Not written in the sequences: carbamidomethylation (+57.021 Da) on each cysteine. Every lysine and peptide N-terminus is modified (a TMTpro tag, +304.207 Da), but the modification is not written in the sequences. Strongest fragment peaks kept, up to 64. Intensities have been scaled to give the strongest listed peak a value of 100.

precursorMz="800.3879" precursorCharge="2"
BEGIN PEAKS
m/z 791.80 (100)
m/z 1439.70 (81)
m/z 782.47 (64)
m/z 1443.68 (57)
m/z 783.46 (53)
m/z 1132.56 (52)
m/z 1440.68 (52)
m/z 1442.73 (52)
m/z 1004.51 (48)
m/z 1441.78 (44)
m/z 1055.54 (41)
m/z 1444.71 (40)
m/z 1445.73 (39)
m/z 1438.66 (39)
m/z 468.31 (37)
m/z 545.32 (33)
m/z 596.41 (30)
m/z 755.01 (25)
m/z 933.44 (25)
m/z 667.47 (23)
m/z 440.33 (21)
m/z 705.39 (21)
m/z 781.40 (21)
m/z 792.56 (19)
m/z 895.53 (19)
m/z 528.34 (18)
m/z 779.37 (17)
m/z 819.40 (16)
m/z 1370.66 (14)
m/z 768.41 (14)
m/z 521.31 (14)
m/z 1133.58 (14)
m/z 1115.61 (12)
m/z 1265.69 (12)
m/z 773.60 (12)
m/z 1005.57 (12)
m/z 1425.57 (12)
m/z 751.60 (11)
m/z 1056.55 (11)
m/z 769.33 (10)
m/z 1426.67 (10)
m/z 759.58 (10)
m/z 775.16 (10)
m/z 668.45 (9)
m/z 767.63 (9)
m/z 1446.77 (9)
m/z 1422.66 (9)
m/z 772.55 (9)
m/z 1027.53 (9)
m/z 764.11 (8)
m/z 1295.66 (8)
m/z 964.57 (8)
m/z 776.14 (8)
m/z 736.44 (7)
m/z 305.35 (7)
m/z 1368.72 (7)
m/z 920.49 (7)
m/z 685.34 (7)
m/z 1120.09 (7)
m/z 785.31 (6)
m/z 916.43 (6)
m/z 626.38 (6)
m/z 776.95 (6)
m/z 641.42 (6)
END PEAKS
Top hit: YQANNCPICR (prob. 99%)
Elemental formula: C60[13C]7H107N19[15N]2O20S2
Calculated monoisotopic mass: 1598.7618 Da
Share of listed intensity explained: 43%
Bonds covered: 8 of 9
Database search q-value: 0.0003
Observed mass: 1598.761 Da
Residues whose order the peaks leave open: P7-I8
Peaks accounted for:
precursor-H2O²⁺ 791.80
y9 1132.56
y8 1004.51
b6 1055.54
b1 468.31
y4 545.32
b2 596.41
y7 933.44
b3 667.47
a1 440.33
y5 705.39
b4 781.40
b5 895.53
y4-NH3 528.34
y6 819.40
y9 isotope 1133.58
y9-NH3 1115.61
b8 1265.69
y8 isotope 1005.57
b9 1425.57
b6 isotope 1056.55
b9 isotope 1426.67
b3 isotope 668.45
a6 1027.53
y7-NH3 916.43

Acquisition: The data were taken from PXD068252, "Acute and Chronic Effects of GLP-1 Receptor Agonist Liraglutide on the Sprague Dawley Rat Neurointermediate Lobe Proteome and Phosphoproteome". Sampled organism(s): Rattus norvegicus. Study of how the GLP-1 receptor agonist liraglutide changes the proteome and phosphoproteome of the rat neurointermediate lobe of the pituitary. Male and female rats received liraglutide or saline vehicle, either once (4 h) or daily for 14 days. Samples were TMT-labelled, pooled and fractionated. Experimental condition: material: neurointermediate lobe of pituitary; strain: Sprague Dawley; fraction: 12. The digesting enzyme was trypsin. The fragmentation method was CID, and the measurements were made on Orbitrap Fusion Lumos. Fragment tolerance: 0.5 m/z.